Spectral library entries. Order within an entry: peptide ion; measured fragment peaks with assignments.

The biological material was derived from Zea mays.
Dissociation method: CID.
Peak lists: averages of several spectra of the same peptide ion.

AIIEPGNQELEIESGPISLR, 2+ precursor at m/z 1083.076
(298.206) 0.14 b3 | (375.229) 0.12 y3 | (427.248) 0.30 b4 | (585.362) 0.12 y5 | (642.384) 0.16 y6 |
(695.365) 0.07 b7 | (729.415) 0.19 y7 | (823.417) 0.11 b8 | (858.458) 0.27 y8 | (869.940) 1.00 y16++ |
(934.461) 0.27 y17++ | (952.460) 0.09 b9 | (971.538) 0.14 y9 | (991.003) 0.15 y18++ | (1065.542) 0.09 b10 |
(1074.057) 0.10 precursor-H2O++ | (1074.553) 0.20 precursor-NH3++ | (1100.580) 0.11 y10 | (1194.586) 0.08 b11 | (1213.660) 0.06 y11
Posterior probability: 99%